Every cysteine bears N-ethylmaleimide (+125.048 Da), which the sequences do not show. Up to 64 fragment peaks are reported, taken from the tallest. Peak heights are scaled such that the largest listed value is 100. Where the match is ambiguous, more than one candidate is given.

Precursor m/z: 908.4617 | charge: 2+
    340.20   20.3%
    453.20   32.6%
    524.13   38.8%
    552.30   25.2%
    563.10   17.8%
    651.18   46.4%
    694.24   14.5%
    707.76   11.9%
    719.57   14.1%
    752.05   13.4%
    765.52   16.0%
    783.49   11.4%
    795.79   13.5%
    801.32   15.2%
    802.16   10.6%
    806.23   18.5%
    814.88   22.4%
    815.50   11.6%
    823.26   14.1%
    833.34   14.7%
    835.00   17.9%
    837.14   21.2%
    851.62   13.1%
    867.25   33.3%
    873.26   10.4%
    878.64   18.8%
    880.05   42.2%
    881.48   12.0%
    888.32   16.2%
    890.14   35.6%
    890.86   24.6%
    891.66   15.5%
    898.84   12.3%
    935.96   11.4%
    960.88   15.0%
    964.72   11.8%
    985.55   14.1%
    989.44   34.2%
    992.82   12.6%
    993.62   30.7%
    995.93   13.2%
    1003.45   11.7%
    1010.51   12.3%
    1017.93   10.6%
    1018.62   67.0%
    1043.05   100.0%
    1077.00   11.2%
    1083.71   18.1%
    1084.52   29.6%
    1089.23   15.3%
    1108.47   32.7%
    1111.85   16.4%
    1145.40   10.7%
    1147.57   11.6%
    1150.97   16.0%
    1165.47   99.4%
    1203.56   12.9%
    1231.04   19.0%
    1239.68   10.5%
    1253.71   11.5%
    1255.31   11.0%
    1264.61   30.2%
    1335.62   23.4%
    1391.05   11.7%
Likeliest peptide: AFYVAVGDIDAMTTTLK, firm
Mods: none
Elemental formula: C82H130N18O26S
Monoisotopic mass: 1814.9124 Da
Explained intensity: 35%
Bond coverage: 9 of 16
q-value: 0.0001
Annotation: y11 (1165.47) | b6 (651.18) | y8 (880.05) | a5 (524.13) | y10 (1108.47) | a4 (453.20) | y9 (993.62) | y12 (1264.61) | b5 (552.30) | y13 (1335.62) | y5 (563.10) | y7 (765.52) | y6 (694.24) | b8 (823.26) | y11-H2O (1147.57) | b12 (1253.71)

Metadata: Digest: trypsin. Instrument: Orbitrap Fusion Lumos, CID. Fragment m/z values are accurate only to about 0.5.